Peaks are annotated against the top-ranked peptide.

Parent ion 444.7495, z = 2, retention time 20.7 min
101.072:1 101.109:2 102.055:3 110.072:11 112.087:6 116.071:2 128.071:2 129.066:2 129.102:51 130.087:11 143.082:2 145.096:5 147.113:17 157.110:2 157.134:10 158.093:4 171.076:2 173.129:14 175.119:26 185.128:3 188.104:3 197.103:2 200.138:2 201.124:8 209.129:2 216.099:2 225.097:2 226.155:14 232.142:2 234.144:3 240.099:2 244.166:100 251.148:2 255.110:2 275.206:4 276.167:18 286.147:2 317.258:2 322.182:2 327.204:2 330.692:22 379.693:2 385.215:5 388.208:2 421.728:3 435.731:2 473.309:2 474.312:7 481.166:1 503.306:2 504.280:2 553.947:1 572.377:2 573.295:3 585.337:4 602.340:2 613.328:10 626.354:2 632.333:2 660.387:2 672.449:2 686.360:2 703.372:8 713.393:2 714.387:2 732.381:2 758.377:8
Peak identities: 175.119 -> y(1)+ +R, 276.167 -> y(2)+ +T, 504.280 -> y(4)+ +VE, 660.387 -> y(5)+ +R, 330.692 -> y(5)++, 388.208 -> y(6)++ +D, 385.215 -> b(3)+ +IDR, 613.328 -> b(5)+ +VE, 714.387 -> b(6)+ +T, 157.110 -> y(1)-H2O+, 158.093 -> y(1)-NH3+, 322.182 -> y(5)-NH3++, 758.377 -> y(6)-NH3+, 379.693 -> y(6)-NH3++, 201.124 -> a(2)+, 585.337 -> a(5)+, 102.055 -> immonium E, 112.087 -> immonium R-NH3
Best candidate: IDRVETR
Reliability: 0.65

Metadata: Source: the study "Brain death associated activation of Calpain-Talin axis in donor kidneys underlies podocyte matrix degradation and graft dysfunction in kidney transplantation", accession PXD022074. Sample from Homo sapiens. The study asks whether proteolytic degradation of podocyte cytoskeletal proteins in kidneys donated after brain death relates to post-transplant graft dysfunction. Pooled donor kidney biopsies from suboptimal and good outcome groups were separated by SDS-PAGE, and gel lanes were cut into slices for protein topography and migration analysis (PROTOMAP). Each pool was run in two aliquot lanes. Sample conditions: run type: fraction series; material: kidney cortex biopsy, pooled; fraction: gel slice 05. The digesting enzyme was trypsin. Data were collected on Q Exactive HF.